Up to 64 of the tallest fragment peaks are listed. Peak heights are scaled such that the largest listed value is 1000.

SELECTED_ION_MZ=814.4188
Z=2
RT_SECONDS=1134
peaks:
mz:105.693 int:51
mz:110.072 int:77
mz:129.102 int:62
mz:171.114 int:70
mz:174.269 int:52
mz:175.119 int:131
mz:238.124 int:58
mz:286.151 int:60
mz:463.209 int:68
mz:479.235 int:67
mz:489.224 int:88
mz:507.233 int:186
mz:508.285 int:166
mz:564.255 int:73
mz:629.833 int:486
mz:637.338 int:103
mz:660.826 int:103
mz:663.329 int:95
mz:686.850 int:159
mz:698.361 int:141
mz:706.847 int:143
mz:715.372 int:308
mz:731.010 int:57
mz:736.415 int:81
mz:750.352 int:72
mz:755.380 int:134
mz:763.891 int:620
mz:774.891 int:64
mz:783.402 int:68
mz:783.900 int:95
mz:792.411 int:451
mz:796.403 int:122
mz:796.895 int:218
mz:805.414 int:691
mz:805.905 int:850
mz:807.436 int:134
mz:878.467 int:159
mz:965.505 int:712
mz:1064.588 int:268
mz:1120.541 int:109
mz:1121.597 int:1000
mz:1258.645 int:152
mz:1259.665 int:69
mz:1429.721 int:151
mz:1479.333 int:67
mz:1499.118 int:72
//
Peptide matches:
1. TPGNHGVSAAVEYAVR | 0.99
PTMs: none; Mass error: +7.1 ppm; Bonds covered: 12 of 15; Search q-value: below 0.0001; Observed mass: 1626.823 Da; Residues whose order the peaks leave open: A10-V11, Y13-V15
Fragment annotation: 110.072 Imm-H | 171.114 a2 | 175.119 y1 | 463.209 int. PGNHG | 479.235 a5 | 489.224 b5-H2O | 507.233 b5 | 508.285 y4 | 564.255 b6 | 629.833 y12²⁺ | 637.338 y5 | 663.329 b7 | 686.850 y13²⁺ | 706.847 y14-NH3²⁺ | 715.372 y14²⁺ | 750.352 b8 | 755.380 y15-NH3²⁺ | 763.891 y15²⁺ | 805.414 prec-H2O²⁺ | 805.905 prec-NH3²⁺ | 807.436 y7 | 878.467 y8 | 965.505 y9 | 1064.588 y10 | 1120.541 b12 | 1121.597 y11 | 1258.645 y12 | 1429.721 y14

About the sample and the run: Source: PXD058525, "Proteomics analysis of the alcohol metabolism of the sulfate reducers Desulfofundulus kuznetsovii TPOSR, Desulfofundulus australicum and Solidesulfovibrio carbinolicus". Recorded for this sample: material: cells; genotype: wild type; treatment: electron donor: ethanol; dose: 20 mM; medium: sulfate basal medium with cobalt and vitamin B12; time: mid-exponential phase. Digestion protease: trypsin. Note that the data were acquired on Orbitrap Exploris 480 with HCD fragmentation.